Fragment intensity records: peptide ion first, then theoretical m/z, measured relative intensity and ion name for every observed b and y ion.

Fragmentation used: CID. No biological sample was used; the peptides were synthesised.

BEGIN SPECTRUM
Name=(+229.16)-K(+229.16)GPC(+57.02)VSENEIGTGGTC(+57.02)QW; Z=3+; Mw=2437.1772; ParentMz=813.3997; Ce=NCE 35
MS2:
333.156=3 "y2"
493.186=2 "y3"
500.804=4 "b5 2+"
544.320=2 "b6 2+"
587.428=4 "b1"
594.234=3 "y4"
608.842=9 "b7 2+"
644.450=1 "b2"
651.255=3 "y5"
665.863=11 "b8 2+"
708.277=13 "y6"
730.384=27 "b9 2+"
741.502=4 "b3"
786.926=100 "b10 2+"
866.346=40 "y8"
894.472=9 "b13 2+"
922.982=8 "b14 2+"
973.506=20 "b15 2+"
979.430=5 "y9"
1053.522=19 "b16 2+"
1108.473=3 "y10"
1117.551=10 "b17 2+"
END SPECTRUM

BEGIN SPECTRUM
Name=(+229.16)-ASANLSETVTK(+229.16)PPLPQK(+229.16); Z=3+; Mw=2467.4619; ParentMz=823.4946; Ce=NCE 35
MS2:
301.207=9 "b1"
357.739=3 "y4 2+"
376.276=24 "y1"
388.239=4 "b2"
406.266=5 "y5 2+"
454.792=17 "y6 2+"
459.276=8 "b3"
504.334=6 "y2"
573.319=11 "b4"
601.387=50 "y3"
633.421=19 "y7 2+"
683.945=13 "y8 2+"
686.403=12 "b5"
714.471=11 "y4"
733.479=15 "y9 2+"
773.435=21 "b6"
780.953=100 "b11 2+"
784.003=38 "y10 2+"
811.524=34 "y5"
829.480=4 "b12 2+"
848.524=5 "y11 2+"
878.006=4 "b13 2+"
892.040=13 "y12 2+"
902.478=13 "b7"
908.577=91 "y6"
934.548=31 "b14 2+"
948.582=9 "y13 2+"
983.075=8 "b15 2+"
1003.526=9 "b8"
1005.604=8 "y14 2+"
1041.122=5 "y15 2+"
1047.104=14 "b16 2+"
1084.638=15 "y16 2+"
1102.594=15 "b9"
1203.642=10 "b10"
1265.835=5 "y7"
1366.882=2 "y8"
1465.951=1 "y9"
1560.900=6 "b11"
END SPECTRUM

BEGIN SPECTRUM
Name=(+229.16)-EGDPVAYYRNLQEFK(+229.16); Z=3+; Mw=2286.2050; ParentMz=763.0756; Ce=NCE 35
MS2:
359.213=2 "b1"
376.276=3 "y1"
416.234=2 "b2"
523.344=6 "y2"
531.261=42 "b3"
640.827=2 "b9 2+"
652.387=3 "y3"
663.872=1 "y8 2+"
697.849=1 "b10 2+"
727.382=2 "b5"
745.404=2 "y9 2+"
780.445=4 "y4"
798.419=3 "b6"
818.420=2 "b12 2+"
878.983=100 "y12 2+"
882.941=5 "b13 2+"
893.529=2 "y5"
956.476=2 "b14 2+"
961.483=2 "b7"
965.007=5 "y14 2+"
1007.572=3 "y6"
END SPECTRUM